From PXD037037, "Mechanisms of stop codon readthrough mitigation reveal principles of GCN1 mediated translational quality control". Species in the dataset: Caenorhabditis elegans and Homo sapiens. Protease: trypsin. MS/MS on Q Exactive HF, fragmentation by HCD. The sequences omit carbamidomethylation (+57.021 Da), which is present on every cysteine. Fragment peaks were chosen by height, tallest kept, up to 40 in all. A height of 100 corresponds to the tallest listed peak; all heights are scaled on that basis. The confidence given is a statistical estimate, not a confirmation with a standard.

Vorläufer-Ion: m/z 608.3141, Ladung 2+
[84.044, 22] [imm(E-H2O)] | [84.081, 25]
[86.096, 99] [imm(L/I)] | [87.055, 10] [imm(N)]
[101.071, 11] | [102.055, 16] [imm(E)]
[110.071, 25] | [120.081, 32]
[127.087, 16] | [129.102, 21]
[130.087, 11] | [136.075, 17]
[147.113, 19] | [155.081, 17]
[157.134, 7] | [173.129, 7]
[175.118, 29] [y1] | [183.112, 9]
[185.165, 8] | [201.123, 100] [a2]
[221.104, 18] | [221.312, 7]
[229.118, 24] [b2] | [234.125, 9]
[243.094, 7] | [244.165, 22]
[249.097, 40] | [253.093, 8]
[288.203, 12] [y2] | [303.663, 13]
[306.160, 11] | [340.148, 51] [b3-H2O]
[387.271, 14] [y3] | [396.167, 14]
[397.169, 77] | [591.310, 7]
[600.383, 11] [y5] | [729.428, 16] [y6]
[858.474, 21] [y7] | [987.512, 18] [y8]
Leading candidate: DLEEENVVLR
Certainty: high, 99%
Lower-ranked matches: none in contention
Modified residues: none | Precursor mass error: -0.5 ppm | Matched intensity: 49% | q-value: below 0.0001 | Residues whose order the peaks leave open: D1-L2, N6-V7